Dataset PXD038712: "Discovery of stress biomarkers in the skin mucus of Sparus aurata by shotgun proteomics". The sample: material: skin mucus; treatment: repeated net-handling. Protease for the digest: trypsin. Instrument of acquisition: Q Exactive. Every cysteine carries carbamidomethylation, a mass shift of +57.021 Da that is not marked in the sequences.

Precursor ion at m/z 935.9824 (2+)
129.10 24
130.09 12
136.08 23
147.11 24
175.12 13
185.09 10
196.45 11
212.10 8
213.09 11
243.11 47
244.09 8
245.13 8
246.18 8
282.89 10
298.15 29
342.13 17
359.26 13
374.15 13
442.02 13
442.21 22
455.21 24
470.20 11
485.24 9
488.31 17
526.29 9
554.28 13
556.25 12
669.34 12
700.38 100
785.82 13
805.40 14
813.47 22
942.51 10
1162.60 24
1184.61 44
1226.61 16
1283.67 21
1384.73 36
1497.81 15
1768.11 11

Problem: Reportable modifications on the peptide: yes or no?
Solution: No, nothing to report.

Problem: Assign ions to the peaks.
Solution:
- y1, 147.11
- y2, 246.18
- y3, 359.26
- y4, 488.31
- y6, 700.38
- y7, 813.47
- y8, 942.51
- y10, 1184.61
- y11, 1283.67
- y12, 1384.73
- y13, 1497.81
- b3, 243.11
- b4, 374.15
- y1-H2O, 129.10
- y1-NH3, 130.09
- b5-NH3, 470.20
- b7-H2O, 669.34
- internal PD-CO, 185.09
- internal PD, 213.09
- internal PDE, 342.13
- internal EIPD, 455.21
- internal NQEI, 485.24
- internal PDELV, 554.28

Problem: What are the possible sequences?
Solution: {"AGNMLTVNQEIPDELVK": "very high"}

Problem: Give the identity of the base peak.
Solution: m/z 700.38 is y6: the last 6 residues (PDELVK), charge 1+.

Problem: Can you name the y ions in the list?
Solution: y1, y2, y3, y4, y6, y7, y8, y10, y11, y12 and y13.

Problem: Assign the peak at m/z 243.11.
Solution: m/z 243.11 is due to b3, that is, the first 3 residues (AGN), charge 1+.

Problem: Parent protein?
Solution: Zgc:174917 (zgc:174917, A0A671WG70), residues 164 to 180.